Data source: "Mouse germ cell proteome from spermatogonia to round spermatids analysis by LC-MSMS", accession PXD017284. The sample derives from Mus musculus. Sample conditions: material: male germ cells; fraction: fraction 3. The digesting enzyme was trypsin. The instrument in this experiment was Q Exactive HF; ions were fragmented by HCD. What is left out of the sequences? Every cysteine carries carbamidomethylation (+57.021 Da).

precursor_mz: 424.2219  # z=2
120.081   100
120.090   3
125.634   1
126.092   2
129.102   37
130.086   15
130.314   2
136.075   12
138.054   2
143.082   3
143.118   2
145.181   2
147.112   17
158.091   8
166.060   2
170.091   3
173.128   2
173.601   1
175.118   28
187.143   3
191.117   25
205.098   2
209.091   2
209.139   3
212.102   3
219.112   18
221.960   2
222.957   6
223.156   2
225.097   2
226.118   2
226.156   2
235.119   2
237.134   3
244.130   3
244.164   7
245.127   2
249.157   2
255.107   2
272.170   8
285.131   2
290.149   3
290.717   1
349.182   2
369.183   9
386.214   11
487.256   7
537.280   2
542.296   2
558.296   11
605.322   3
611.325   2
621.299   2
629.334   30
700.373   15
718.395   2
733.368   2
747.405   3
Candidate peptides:
1) FAAATPNR (confidence 99%)
Mods: none
Chemical formula: C37H58N12O11
Theoretical neutral mass: 846.4348 Da
Intensity explained: 61%
Species: Mus musculus
Precursor neutral mass: 846.429 Da
Annotation: 120.081 -> imm(F), 143.082 -> int. AA, 158.091 -> y1-17, 175.118 -> y1, 191.117 -> a2, 212.102 -> int. PN, 219.112 -> b2, 244.130 -> y4^2, 290.149 -> b3, 369.183 -> y3-17, 386.214 -> y3, 487.256 -> y4, 558.296 -> y5, 611.325 -> y6-18, 629.334 -> y6, 700.373 -> y7